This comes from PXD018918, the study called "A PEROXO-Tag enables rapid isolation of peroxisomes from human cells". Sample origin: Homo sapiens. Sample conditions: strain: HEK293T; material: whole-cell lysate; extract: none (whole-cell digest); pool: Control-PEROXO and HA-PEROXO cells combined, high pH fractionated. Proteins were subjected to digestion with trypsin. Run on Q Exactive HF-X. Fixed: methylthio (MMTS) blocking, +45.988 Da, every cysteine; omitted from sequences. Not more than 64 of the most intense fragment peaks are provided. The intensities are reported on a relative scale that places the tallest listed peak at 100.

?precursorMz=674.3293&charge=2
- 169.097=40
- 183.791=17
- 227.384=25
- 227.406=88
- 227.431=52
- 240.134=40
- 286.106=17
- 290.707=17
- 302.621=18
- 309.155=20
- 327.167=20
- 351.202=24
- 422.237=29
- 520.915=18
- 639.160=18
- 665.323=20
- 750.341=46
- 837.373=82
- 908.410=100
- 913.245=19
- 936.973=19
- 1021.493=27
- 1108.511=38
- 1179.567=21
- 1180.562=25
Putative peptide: PAASIASGGSNSSNK
Confidence: 0.90
Other possibilities: nothing close
Modified residues: none | Molecular formula: C53H90N18O23 | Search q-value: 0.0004 | Protein match: SWI/SNF-related matrix-associated actin-dependent regulator of chromatin subfamily A member 5 (SMARCA5, O60264) | Protein's organism: Homo sapiens
Ion assignments: 750.341 (y8); 837.373 (y9 +S); 908.410 (y10 +A); 1021.493 (y11 +I); 1108.511 (y12 +S); 1179.567 (y13 +A); 169.097 (b2 +PA); 240.134 (b3 +A); 327.167 (b4 +S); 309.155 (b4-H2O); 422.237 (b5-H2O); 665.323 (precursor-H2O++); 1180.562 (y13 isotope)